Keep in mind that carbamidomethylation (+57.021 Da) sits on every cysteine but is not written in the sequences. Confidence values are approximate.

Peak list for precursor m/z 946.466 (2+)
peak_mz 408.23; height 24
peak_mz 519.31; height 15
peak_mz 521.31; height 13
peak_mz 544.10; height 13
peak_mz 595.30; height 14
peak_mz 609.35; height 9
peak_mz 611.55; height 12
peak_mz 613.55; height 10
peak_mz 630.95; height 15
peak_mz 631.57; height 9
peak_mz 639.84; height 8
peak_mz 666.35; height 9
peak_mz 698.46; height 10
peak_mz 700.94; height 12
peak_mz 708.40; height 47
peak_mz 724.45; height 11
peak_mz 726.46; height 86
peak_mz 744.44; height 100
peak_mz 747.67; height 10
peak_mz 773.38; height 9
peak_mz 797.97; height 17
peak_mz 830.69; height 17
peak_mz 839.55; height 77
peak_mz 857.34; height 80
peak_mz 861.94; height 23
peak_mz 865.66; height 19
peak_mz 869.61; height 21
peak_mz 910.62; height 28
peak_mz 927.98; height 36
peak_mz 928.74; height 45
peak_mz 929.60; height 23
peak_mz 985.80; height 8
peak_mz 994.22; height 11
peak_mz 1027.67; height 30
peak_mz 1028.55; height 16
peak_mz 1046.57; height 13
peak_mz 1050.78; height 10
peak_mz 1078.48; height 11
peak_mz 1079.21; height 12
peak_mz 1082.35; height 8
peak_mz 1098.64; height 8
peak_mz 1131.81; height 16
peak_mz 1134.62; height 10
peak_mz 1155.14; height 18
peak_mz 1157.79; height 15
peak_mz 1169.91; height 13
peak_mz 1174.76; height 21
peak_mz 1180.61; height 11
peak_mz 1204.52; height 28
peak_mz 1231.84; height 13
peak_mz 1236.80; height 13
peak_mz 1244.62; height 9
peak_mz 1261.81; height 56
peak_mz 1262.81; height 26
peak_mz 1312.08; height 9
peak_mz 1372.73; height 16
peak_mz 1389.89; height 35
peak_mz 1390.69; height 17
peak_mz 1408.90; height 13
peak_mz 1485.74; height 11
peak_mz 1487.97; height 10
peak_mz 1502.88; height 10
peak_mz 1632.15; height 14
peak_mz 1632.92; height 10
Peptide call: YPELQSFSAFNSIFNK
ID confidence: 99%
Modifications: none
Elemental formula: C89H126N20O26
Share of listed intensity explained: 19%
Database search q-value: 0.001
Observed mass: 1890.917 Da
Annotated peaks: y3 at 408.23 | b5-H2O at 613.55 | b5 or y11^2 at 631.57 | y7 at 869.61 | y9 at 1027.67 | y9 13C at 1028.55 | y10 at 1174.76 | y11 at 1261.81 | y11 13C at 1262.81 | y12 at 1389.89 | y13 at 1502.88

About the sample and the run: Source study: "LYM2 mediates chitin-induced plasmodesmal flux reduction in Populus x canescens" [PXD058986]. Species sampled: Populus tremula x Populus alba. The sample: strain: INRA 717-1B4; material: leaf; extract: chitin bead affinity pull-down, SDS-PAGE gel slice in-gel tryptic digest. Digestion was done with trypsin. Mass spectrometer: LTQ Orbitrap Velos. Expect fragment mass errors of up to 0.5 m/z.